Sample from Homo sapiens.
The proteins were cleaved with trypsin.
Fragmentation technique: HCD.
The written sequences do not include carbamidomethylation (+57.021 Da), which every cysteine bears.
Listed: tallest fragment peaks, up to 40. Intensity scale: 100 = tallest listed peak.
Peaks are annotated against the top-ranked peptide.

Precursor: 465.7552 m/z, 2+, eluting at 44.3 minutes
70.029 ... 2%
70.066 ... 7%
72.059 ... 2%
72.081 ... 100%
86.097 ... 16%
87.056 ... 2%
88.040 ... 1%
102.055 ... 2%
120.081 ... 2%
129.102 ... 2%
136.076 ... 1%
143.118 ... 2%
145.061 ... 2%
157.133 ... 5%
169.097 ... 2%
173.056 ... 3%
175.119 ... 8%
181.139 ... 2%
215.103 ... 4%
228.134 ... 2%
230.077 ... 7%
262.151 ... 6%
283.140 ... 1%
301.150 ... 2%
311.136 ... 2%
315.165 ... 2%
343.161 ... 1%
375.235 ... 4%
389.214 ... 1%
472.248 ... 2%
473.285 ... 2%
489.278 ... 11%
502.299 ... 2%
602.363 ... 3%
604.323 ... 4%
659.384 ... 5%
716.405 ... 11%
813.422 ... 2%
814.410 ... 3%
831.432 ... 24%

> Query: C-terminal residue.
Arginine (R).

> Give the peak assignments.
- 175.119: y1
- 262.151: y2
- 375.235: y3
- 489.278: y4
- 602.363: y5
- 659.384: y6
- 716.405: y7
- 831.432: y8
- 215.103: b2
- 472.248: y4-NH3
- 813.422: y8-H2O
- 814.410: y8-NH3
- 311.136: b4-H2O
- 145.061: internal N[Deamidated]G-CO
- 173.056: internal N[Deamidated]G
- 228.134: internal LN
- 230.077: internal N[Deamidated]GG
- 315.165: internal NLS
- 343.161: internal N[Deamidated]GGL
- 72.081: imm V
- 86.097: imm L/I
- 87.056: imm N

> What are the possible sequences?
1) VN[Deamidated]GGLNLSR (0.99)

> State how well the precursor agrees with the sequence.
That is an error of +3.0 ppm, since the calculated m/z is 465.7538.